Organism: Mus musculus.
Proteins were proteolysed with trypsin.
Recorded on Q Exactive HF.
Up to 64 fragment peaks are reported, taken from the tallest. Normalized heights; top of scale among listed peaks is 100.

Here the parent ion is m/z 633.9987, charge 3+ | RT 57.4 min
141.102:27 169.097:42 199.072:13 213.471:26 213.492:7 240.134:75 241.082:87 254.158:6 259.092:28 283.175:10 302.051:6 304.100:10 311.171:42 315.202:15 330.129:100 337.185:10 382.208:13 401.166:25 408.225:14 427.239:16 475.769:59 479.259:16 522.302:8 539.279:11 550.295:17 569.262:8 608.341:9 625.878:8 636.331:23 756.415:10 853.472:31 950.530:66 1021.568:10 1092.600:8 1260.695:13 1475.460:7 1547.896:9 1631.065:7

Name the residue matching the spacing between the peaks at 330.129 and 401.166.
They sit 71.037 apart, and that matches alanine (A) (residue mass 71.037).

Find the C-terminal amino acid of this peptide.
K (lysine).

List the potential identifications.
[Acetyl]-SEAAPAAPAAAPPAEK[Acetyl]APAK - almost certain, 98%

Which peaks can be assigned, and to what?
{"315.202": "y3+", "756.415": "y7+", "853.472": "y8+", "427.239": "y8++", "950.530": "y9+", "475.769": "y9++", "1021.568": "y10+", "1092.600": "y11+", "1260.695": "y13+", "259.092": "b2+", "330.129": "b3+", "401.166": "b4+", "569.262": "b6+", "241.082": "b2-H2O+", "141.102": "internal AP-CO", "169.097": "internal AP", "240.134": "internal AAP", "311.171": "internal AAPA", "337.185": "internal PAAP", "408.225": "internal PAAPA", "479.259": "internal PAAPAA", "539.279": "internal PAEK[Acetyl]A", "636.331": "internal PPAEK[Acetyl]A"}

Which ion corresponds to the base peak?
m/z 330.129: b3+, the first 3 residues (SEA), charge 1+.

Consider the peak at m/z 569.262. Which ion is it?
m/z 569.262, ion b6+, the first 6 residues (SEAAPA), charge 1+.